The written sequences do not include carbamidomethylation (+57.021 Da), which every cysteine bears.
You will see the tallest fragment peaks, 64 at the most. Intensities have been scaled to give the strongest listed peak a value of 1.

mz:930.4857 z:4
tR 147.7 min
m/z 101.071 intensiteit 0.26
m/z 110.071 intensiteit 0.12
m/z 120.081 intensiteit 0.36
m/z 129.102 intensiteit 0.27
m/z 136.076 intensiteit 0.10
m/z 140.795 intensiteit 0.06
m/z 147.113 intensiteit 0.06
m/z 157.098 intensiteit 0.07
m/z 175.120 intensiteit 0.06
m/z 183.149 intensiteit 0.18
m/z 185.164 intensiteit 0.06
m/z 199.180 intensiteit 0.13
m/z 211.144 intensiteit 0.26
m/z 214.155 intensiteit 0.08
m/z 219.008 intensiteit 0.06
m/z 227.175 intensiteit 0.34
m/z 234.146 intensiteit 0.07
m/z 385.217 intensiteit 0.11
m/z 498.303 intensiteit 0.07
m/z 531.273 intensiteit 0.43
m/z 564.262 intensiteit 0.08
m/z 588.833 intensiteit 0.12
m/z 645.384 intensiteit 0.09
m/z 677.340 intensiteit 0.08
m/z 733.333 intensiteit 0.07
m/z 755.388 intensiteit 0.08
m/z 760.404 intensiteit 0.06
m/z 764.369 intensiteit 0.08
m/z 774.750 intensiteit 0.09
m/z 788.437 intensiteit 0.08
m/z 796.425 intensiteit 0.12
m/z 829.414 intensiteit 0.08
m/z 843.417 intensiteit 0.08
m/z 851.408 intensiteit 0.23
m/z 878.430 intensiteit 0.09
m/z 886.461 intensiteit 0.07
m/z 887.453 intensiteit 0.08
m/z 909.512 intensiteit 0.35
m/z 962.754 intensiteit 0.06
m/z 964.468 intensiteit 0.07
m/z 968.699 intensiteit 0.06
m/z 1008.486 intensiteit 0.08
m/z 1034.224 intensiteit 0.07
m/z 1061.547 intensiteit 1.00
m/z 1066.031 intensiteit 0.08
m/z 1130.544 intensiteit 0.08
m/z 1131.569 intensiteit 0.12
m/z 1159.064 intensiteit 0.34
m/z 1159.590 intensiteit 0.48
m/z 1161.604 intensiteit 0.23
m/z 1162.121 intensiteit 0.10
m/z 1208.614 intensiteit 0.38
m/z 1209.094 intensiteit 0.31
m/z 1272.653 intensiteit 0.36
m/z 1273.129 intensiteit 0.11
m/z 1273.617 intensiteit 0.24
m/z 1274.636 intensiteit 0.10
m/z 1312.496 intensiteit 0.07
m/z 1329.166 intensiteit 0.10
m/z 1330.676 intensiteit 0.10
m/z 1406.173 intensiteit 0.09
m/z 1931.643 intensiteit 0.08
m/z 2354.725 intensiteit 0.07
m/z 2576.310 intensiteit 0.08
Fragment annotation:
1061.547	y10
531.273	y10(2+)
1208.614	b22(2+)
1272.653	b23(2+)
909.512	b8
1159.064	b21(2+)
227.175	int LI
129.102	y1-H2O
211.144	int LP
101.071	imm. Q
851.408	y8
183.149	int LP-CO
199.180	int LI-CO
588.833	b11(2+)
796.425	b7
110.071	imm. H
385.217	b3
1329.166	b24(2+)
645.384	b12(2+)
677.340	y6
564.262	y5
764.369	y7
234.146	y2
157.098	int GV
886.461	b24(3+)
498.303	b4
147.113	y1
Top hit: RLDLPSNLPGLILTSEHCNEGVQLPLSSLSQDSK at M+1
Certainty: 90%
Chemical formula: C159H265N45O55S
Theoretical neutral mass: 3716.9043 Da
Bond coverage: 16 of 33
Protein: DENN domain-containing protein 4C (DENND4C, Q5VZ89)
Species: Homo sapiens
Order not shown by the fragments: R1-D3, P5-N7, P9-L11, L13-G21, P25-L26, S30-D32

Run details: Organism of origin: Homo sapiens. Digestion protease: trypsin. Fragmentation | HCD.